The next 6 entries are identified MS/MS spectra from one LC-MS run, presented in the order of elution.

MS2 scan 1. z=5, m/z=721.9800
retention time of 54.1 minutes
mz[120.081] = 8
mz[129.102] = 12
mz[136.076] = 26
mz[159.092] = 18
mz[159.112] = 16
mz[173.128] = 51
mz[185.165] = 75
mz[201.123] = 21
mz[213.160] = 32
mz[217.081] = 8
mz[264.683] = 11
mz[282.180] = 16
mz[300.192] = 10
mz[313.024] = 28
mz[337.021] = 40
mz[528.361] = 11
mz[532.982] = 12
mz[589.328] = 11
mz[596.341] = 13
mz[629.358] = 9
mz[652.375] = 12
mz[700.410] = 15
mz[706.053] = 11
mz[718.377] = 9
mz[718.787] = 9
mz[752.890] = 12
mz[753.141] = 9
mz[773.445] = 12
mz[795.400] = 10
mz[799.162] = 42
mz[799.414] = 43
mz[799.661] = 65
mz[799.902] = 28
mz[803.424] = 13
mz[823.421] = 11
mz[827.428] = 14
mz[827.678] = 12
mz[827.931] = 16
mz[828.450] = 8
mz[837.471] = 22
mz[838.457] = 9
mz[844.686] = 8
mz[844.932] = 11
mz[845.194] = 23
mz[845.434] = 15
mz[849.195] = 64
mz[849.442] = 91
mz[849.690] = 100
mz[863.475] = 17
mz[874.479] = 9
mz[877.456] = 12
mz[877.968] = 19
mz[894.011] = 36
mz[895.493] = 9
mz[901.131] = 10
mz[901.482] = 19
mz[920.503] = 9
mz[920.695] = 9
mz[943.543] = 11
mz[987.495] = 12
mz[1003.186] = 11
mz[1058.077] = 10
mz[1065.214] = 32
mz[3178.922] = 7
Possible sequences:
1. VLSIWEERSVYENDVLEQLKQALYGDKKPR (fairly high)
Formula: C162H257N43O50 | Explained intensity: 30%
Labelled peaks:
mz[120.081] = 8 (?)
mz[129.102] = 12 (?)
mz[136.076] = 26 (Y immonium)
mz[159.092] = 18 (W immonium)
mz[159.112] = 16 (?)
mz[173.128] = 51 (?)
mz[185.165] = 75 (a2)
mz[201.123] = 21 (?)
mz[213.160] = 32 (b2)
mz[217.081] = 8 (?)
mz[264.683] = 11 (y4 2+)
mz[282.180] = 16 (b3-H2O)
mz[300.192] = 10 (b3)
mz[313.024] = 28 (?)
mz[337.021] = 40 (?)
mz[528.361] = 11 (y4)
mz[532.982] = 12 (?)
mz[589.328] = 11 (?)
mz[596.341] = 13 (y15 3+)
mz[629.358] = 9 (y16 3+)
mz[652.375] = 12 (y11 2+)
mz[700.410] = 15 (y6)
mz[706.053] = 11 (?)
mz[718.377] = 9 (p-H2O 5+)
mz[718.787] = 9 (?)
mz[752.890] = 12 (?)
mz[753.141] = 9 (?)
mz[773.445] = 12 (?)
mz[795.400] = 10 (?)
mz[799.162] = 42 (?)
mz[799.414] = 43 (?)
mz[799.661] = 65 (?)
mz[799.902] = 28 (?)
mz[803.424] = 13 (?)
mz[823.421] = 11 (?)
mz[827.428] = 14 (?)
mz[827.678] = 12 (?)
mz[827.931] = 16 (?)
mz[828.450] = 8 (?)
mz[837.471] = 22 (y14 2+)
mz[838.457] = 9 (?)
mz[844.686] = 8 (?)
mz[844.932] = 11 (?)
mz[845.194] = 23 (?)
mz[845.434] = 15 (?)
mz[849.195] = 64 (?)
mz[849.442] = 91 (?)
mz[849.690] = 100 (?)
mz[863.475] = 17 (y7)
mz[874.479] = 9 (?)
mz[877.456] = 12 (b22 3+)
mz[877.968] = 19 (?)
mz[894.011] = 36 (y15 2+)
mz[895.493] = 9 (?)
mz[901.131] = 10 (?)
mz[901.482] = 19 (?)
mz[920.503] = 9 (?)
mz[920.695] = 9 (?)
mz[943.543] = 11 (y16 2+)
mz[987.495] = 12 (?)
mz[1003.186] = 11 (y25 3+)
mz[1058.077] = 10 (y18 2+)
mz[1065.214] = 32 (y26 3+)
mz[3178.922] = 7 (?)

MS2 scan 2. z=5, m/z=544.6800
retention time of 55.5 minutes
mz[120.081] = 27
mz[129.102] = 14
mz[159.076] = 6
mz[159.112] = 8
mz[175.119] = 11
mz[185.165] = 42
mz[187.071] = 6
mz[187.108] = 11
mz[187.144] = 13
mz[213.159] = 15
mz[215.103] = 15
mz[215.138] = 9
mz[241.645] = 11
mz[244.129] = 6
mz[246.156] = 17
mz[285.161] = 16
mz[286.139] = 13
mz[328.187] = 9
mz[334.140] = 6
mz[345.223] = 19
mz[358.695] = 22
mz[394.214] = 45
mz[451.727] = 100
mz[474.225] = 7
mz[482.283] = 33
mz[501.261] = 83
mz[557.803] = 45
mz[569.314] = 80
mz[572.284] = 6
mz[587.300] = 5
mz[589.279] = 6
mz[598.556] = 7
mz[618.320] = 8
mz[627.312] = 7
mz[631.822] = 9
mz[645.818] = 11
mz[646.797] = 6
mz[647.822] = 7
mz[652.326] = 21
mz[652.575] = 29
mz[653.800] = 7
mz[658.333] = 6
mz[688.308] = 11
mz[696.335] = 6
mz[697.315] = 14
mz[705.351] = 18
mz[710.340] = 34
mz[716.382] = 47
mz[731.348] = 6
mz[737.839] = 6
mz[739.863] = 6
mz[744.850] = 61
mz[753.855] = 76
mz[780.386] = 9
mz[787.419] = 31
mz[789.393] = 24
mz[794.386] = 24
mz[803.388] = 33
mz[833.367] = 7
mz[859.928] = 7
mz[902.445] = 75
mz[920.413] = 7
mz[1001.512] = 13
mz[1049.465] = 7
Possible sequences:
1. (ac)-RKGPEFTREFESVLVDAFSHVAR (fairly high)
Formula: C122H187N35O36 | Explained intensity: 60%
Labelled peaks:
mz[120.081] = 27 (F immonium)
mz[129.102] = 14 (?)
mz[159.076] = 6 (int. DA-CO)
mz[159.112] = 8 (int. SV-CO)
mz[175.119] = 11 (y1)
mz[185.165] = 42 (int. VL-CO)
mz[187.071] = 6 (int. DA)
mz[187.108] = 11 (int. SV)
mz[187.144] = 13 (?)
mz[213.159] = 15 (int. VL)
mz[215.103] = 15 (int. VD)
mz[215.138] = 9 (?)
mz[241.645] = 11 (y4 2+)
mz[244.129] = 6 (?)
mz[246.156] = 17 (y2)
mz[285.161] = 16 (y5 2+)
mz[286.139] = 13 (int. VDA)
mz[328.187] = 9 (int. LVD)
mz[334.140] = 6 (int. DAF)
mz[345.223] = 19 (y3)
mz[358.695] = 22 (y6 2+)
mz[394.214] = 45 (y7 2+)
mz[451.727] = 100 (y8 2+)
mz[474.225] = 7 (?)
mz[482.283] = 33 (y4)
mz[501.261] = 83 (y9 2+)
mz[557.803] = 45 (y10 2+)
mz[569.314] = 80 (y5)
mz[572.284] = 6 (?)
mz[587.300] = 5 (?)
mz[589.279] = 6 (?)
mz[598.556] = 7 (?)
mz[618.320] = 8 (?)
mz[627.312] = 7 (?)
mz[631.822] = 9 (?)
mz[645.818] = 11 (?)
mz[646.797] = 6 (?)
mz[647.822] = 7 (?)
mz[652.326] = 21 (?)
mz[652.575] = 29 (?)
mz[653.800] = 7 (?)
mz[658.333] = 6 (?)
mz[688.308] = 11 (?)
mz[696.335] = 6 (?)
mz[697.315] = 14 (?)
mz[705.351] = 18 (?)
mz[710.340] = 34 (?)
mz[716.382] = 47 (y6)
mz[731.348] = 6 (?)
mz[737.839] = 6 (?)
mz[739.863] = 6 (?)
mz[744.850] = 61 (?)
mz[753.855] = 76 (?)
mz[780.386] = 9 (?)
mz[787.419] = 31 (y7)
mz[789.393] = 24 (?)
mz[794.386] = 24 (?)
mz[803.388] = 33 (?)
mz[833.367] = 7 (?)
mz[859.928] = 7 (?)
mz[902.445] = 75 (y8)
mz[920.413] = 7 (?)
mz[1001.512] = 13 (y9)
mz[1049.465] = 7 (?)

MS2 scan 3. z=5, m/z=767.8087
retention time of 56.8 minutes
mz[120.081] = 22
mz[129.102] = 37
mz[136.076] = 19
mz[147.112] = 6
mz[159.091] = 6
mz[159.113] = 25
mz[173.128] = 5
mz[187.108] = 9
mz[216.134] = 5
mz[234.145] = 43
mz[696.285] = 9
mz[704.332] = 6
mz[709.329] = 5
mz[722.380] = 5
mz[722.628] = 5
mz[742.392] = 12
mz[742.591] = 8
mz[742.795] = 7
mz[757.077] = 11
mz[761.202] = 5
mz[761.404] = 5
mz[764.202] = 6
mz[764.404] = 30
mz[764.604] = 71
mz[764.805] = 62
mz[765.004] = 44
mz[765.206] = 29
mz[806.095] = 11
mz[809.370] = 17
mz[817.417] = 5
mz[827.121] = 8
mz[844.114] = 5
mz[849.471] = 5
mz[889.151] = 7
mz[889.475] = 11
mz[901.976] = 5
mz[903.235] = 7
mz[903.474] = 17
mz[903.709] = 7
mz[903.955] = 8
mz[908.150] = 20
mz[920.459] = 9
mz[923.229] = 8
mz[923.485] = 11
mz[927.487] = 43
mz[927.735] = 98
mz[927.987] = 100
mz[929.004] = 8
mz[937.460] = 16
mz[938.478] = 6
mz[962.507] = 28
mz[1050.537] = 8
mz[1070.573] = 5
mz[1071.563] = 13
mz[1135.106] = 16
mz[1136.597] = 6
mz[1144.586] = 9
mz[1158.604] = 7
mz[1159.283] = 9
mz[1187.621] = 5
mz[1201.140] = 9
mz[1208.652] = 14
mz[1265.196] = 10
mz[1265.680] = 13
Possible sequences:
1. KPLERLLNIWQERSVYGGEFIQQLKLSMEDSK (fairly high)
Formula: C172H276N46O51S | Explained intensity: 43%
Labelled peaks:
mz[120.081] = 22 (F immonium)
mz[129.102] = 37 (y1-H2O)
mz[136.076] = 19 (Y immonium)
mz[147.112] = 6 (y1)
mz[159.091] = 6 (W immonium)
mz[159.113] = 25 (?)
mz[173.128] = 5 (?)
mz[187.108] = 9 (?)
mz[216.134] = 5 (y2-H2O)
mz[234.145] = 43 (y2)
mz[696.285] = 9 (y6)
mz[704.332] = 6 (?)
mz[709.329] = 5 (?)
mz[722.380] = 5 (?)
mz[722.628] = 5 (?)
mz[742.392] = 12 (?)
mz[742.591] = 8 (?)
mz[742.795] = 7 (?)
mz[757.077] = 11 (b19 3+)
mz[761.202] = 5 (?)
mz[761.404] = 5 (?)
mz[764.202] = 6 (p-H2O 5+)
mz[764.404] = 30 (p-NH3 5+)
mz[764.604] = 71 (p-NH3 5+ isotope)
mz[764.805] = 62 (p-NH3 5+ 2nd isotope)
mz[765.004] = 44 (p-NH3 5+ 3rd isotope)
mz[765.206] = 29 (?)
mz[806.095] = 11 (b20 3+)
mz[809.370] = 17 (y7)
mz[817.417] = 5 (?)
mz[827.121] = 8 (?)
mz[844.114] = 5 (?)
mz[849.471] = 5 (?)
mz[889.151] = 7 (?)
mz[889.475] = 11 (?)
mz[901.976] = 5 (?)
mz[903.235] = 7 (?)
mz[903.474] = 17 (?)
mz[903.709] = 7 (?)
mz[903.955] = 8 (?)
mz[908.150] = 20 (?)
mz[920.459] = 9 (?)
mz[923.229] = 8 (?)
mz[923.485] = 11 (?)
mz[927.487] = 43 (?)
mz[927.735] = 98 (?)
mz[927.987] = 100 (?)
mz[929.004] = 8 (?)
mz[937.460] = 16 (y8)
mz[938.478] = 6 (?)
mz[962.507] = 28 (?)
mz[1050.537] = 8 (y9)
mz[1070.573] = 5 (b18 2+)
mz[1071.563] = 13 (?)
mz[1135.106] = 16 (b19 2+)
mz[1136.597] = 6 (?)
mz[1144.586] = 9 (?)
mz[1158.604] = 7 (?)
mz[1159.283] = 9 (?)
mz[1187.621] = 5 (?)
mz[1201.140] = 9 (?)
mz[1208.652] = 14 (b20 2+)
mz[1265.196] = 10 (b21 2+)
mz[1265.680] = 13 (?)

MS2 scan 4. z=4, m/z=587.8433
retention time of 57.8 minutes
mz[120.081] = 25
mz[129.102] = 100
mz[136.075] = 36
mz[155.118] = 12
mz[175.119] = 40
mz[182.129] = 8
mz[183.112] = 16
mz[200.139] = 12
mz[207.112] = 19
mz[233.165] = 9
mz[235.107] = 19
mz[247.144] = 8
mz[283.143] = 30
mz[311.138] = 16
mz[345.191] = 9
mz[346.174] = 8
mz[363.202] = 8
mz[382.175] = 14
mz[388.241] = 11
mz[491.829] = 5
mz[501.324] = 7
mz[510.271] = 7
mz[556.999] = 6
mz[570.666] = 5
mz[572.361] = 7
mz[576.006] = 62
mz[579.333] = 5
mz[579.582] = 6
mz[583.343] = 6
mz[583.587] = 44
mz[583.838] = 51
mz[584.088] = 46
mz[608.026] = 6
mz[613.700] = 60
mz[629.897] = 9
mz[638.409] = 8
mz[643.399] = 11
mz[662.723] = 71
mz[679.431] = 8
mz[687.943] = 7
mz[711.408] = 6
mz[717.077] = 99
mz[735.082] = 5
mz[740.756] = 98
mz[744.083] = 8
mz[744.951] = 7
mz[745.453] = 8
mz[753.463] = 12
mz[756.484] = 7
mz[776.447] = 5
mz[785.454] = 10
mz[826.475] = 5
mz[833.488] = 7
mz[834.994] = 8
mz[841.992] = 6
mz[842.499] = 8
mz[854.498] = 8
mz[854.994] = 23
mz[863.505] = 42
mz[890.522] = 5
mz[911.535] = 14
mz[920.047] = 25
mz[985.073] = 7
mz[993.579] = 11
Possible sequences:
1. KAYFLGYMVHRLLLAALGRR (high)
Formula: C110H178N32O23S | Explained intensity: 83%
Labelled peaks:
mz[120.081] = 25 (F immonium)
mz[129.102] = 100 (?)
mz[136.075] = 36 (Y immonium)
mz[155.118] = 12 (?)
mz[175.119] = 40 (y1)
mz[182.129] = 8 (b2-H2O)
mz[183.112] = 16 (b2-NH3)
mz[200.139] = 12 (b2)
mz[207.112] = 19 (int. AY-CO)
mz[233.165] = 9 (?)
mz[235.107] = 19 (int. AY)
mz[247.144] = 8 (?)
mz[283.143] = 30 (int. YF-CO)
mz[311.138] = 16 (int. YF)
mz[345.191] = 9 (b3-H2O)
mz[346.174] = 8 (b3-NH3)
mz[363.202] = 8 (b3)
mz[382.175] = 14 (int. AYF)
mz[388.241] = 11 (y3)
mz[491.829] = 5 (y9 2+)
mz[501.324] = 7 (y4)
mz[510.271] = 7 (b4)
mz[556.999] = 6 (y14 3+)
mz[570.666] = 5 (?)
mz[572.361] = 7 (y5)
mz[576.006] = 62 (y15 3+)
mz[579.333] = 5 (?)
mz[579.582] = 6 (?)
mz[583.343] = 6 (p-H2O 4+)
mz[583.587] = 44 (p-NH3 4+)
mz[583.838] = 51 (p-NH3 4+ isotope)
mz[584.088] = 46 (p-NH3 4+ 2nd isotope)
mz[608.026] = 6 (?)
mz[613.700] = 60 (y16 3+)
mz[629.897] = 9 (y11-NH3 2+)
mz[638.409] = 8 (y11 2+)
mz[643.399] = 11 (y6)
mz[662.723] = 71 (y17 3+)
mz[679.431] = 8 (y12-NH3 2+)
mz[687.943] = 7 (y12 2+)
mz[711.408] = 6 (?)
mz[717.077] = 99 (y18 3+)
mz[735.082] = 5 (?)
mz[740.756] = 98 (y19 3+)
mz[744.083] = 8 (?)
mz[744.951] = 7 (y13-NH3 2+)
mz[745.453] = 8 (y13-NH3 2+ isotope)
mz[753.463] = 12 (y13 2+)
mz[756.484] = 7 (y7)
mz[776.447] = 5 (?)
mz[785.454] = 10 (?)
mz[826.475] = 5 (y14-NH3 2+)
mz[833.488] = 7 (?)
mz[834.994] = 8 (y14 2+)
mz[841.992] = 6 (?)
mz[842.499] = 8 (?)
mz[854.498] = 8 (?)
mz[854.994] = 23 (y15-NH3 2+)
mz[863.505] = 42 (y15 2+)
mz[890.522] = 5 (?)
mz[911.535] = 14 (y16-NH3 2+)
mz[920.047] = 25 (y16 2+)
mz[985.073] = 7 (y17-NH3 2+)
mz[993.579] = 11 (y17 2+)

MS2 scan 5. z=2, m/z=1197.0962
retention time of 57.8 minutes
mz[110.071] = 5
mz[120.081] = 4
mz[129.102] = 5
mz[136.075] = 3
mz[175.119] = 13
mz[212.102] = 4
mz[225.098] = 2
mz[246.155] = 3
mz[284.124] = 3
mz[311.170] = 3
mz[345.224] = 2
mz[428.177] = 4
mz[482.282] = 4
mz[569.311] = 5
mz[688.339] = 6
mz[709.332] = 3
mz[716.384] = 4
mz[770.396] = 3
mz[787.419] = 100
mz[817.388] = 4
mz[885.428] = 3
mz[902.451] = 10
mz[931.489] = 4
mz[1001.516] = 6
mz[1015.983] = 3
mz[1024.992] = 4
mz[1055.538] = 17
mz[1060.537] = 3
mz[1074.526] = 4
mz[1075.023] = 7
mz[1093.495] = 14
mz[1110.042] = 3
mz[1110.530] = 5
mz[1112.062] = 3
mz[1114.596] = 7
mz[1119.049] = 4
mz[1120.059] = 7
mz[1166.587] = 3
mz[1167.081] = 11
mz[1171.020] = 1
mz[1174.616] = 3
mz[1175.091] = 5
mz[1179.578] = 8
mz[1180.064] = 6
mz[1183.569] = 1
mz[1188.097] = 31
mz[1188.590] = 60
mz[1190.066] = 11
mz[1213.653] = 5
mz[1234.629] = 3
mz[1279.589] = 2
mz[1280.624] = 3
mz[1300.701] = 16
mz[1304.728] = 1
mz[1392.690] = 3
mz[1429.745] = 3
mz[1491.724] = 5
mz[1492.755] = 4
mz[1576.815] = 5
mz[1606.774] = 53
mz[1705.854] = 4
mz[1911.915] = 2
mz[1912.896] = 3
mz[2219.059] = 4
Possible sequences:
1. GPEFTREFESVLVDAFSHVAR (high)
Formula: C108H161N29O33 | Explained intensity: 81%
Labelled peaks:
mz[110.071] = 5 (H immonium)
mz[120.081] = 4 (F immonium)
mz[129.102] = 5 (?)
mz[136.075] = 3 (?)
mz[175.119] = 13 (y1)
mz[212.102] = 4 (?)
mz[225.098] = 2 (int. SH)
mz[246.155] = 3 (y2)
mz[284.124] = 3 (b3)
mz[311.170] = 3 (?)
mz[345.224] = 2 (y3)
mz[428.177] = 4 (?)
mz[482.282] = 4 (y4)
mz[569.311] = 5 (y5)
mz[688.339] = 6 (b6)
mz[709.332] = 3 (?)
mz[716.384] = 4 (y6)
mz[770.396] = 3 (y7-NH3)
mz[787.419] = 100 (y7)
mz[817.388] = 4 (b7)
mz[885.428] = 3 (y8-NH3)
mz[902.451] = 10 (y8)
mz[931.489] = 4 (y16 2+)
mz[1001.516] = 6 (y9)
mz[1015.983] = 3 (b18-H2O 2+)
mz[1024.992] = 4 (b18 2+)
mz[1055.538] = 17 (y18 2+)
mz[1060.537] = 3 (?)
mz[1074.526] = 4 (b19 2+)
mz[1075.023] = 7 (b19 2+ isotope)
mz[1093.495] = 14 (b9)
mz[1110.042] = 3 (b20 2+)
mz[1110.530] = 5 (?)
mz[1112.062] = 3 (?)
mz[1114.596] = 7 (y10)
mz[1119.049] = 4 (?)
mz[1120.059] = 7 (y19 2+)
mz[1166.587] = 3 (?)
mz[1167.081] = 11 (?)
mz[1171.020] = 1 (?)
mz[1174.616] = 3 (?)
mz[1175.091] = 5 (?)
mz[1179.578] = 8 (?)
mz[1180.064] = 6 (?)
mz[1183.569] = 1 (?)
mz[1188.097] = 31 (p-H2O 2+)
mz[1188.590] = 60 (p-NH3 2+)
mz[1190.066] = 11 (?)
mz[1213.653] = 5 (y11)
mz[1234.629] = 3 (?)
mz[1279.589] = 2 (b11)
mz[1280.624] = 3 (?)
mz[1300.701] = 16 (y12)
mz[1304.728] = 1 (?)
mz[1392.690] = 3 (b12)
mz[1429.745] = 3 (y13)
mz[1491.724] = 5 (?)
mz[1492.755] = 4 (?)
mz[1576.815] = 5 (y14)
mz[1606.774] = 53 (b14)
mz[1705.854] = 4 (y15)
mz[1911.915] = 2 (b17)
mz[1912.896] = 3 (?)
mz[2219.059] = 4 (b20)

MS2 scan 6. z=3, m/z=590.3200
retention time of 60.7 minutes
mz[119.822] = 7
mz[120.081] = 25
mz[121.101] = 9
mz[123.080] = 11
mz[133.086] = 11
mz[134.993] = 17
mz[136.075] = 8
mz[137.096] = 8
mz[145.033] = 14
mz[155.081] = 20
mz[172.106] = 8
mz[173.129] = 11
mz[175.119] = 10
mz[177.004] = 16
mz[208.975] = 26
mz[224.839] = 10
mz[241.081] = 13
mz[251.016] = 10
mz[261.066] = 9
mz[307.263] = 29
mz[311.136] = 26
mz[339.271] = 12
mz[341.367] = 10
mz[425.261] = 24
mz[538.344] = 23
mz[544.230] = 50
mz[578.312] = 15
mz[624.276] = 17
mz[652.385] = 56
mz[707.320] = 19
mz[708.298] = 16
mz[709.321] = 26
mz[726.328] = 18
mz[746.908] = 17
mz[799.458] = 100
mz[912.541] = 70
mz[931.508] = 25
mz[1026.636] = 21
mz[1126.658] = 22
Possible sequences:
1. QAQENATLLFNIHLR via the M+1 peak (fairly high)
Formula: C78H126N24O23 | Explained intensity: 45%
Labelled peaks:
mz[119.822] = 7 (?)
mz[120.081] = 25 (F immonium)
mz[121.101] = 9 (?)
mz[123.080] = 11 (?)
mz[133.086] = 11 (?)
mz[134.993] = 17 (?)
mz[136.075] = 8 (?)
mz[137.096] = 8 (?)
mz[145.033] = 14 (?)
mz[155.081] = 20 (?)
mz[172.106] = 8 (a2)
mz[173.129] = 11 (?)
mz[175.119] = 10 (y1)
mz[177.004] = 16 (?)
mz[208.975] = 26 (?)
mz[224.839] = 10 (?)
mz[241.081] = 13 (?)
mz[251.016] = 10 (?)
mz[261.066] = 9 (?)
mz[307.263] = 29 (?)
mz[311.136] = 26 (b3-NH3)
mz[339.271] = 12 (?)
mz[341.367] = 10 (?)
mz[425.261] = 24 (y3)
mz[538.344] = 23 (y4)
mz[544.230] = 50 (?)
mz[578.312] = 15 (?)
mz[624.276] = 17 (b6-H2O)
mz[652.385] = 56 (y5)
mz[707.320] = 19 (?)
mz[708.298] = 16 (?)
mz[709.321] = 26 (?)
mz[726.328] = 18 (?)
mz[746.908] = 17 (?)
mz[799.458] = 100 (y6)
mz[912.541] = 70 (y7)
mz[931.508] = 25 (?)
mz[1026.636] = 21 (?)
mz[1126.658] = 22 (y9)

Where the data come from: The sample material stems from Homo sapiens. Cleavage enzyme: trypsin. The data were collected using HCD fragmentation.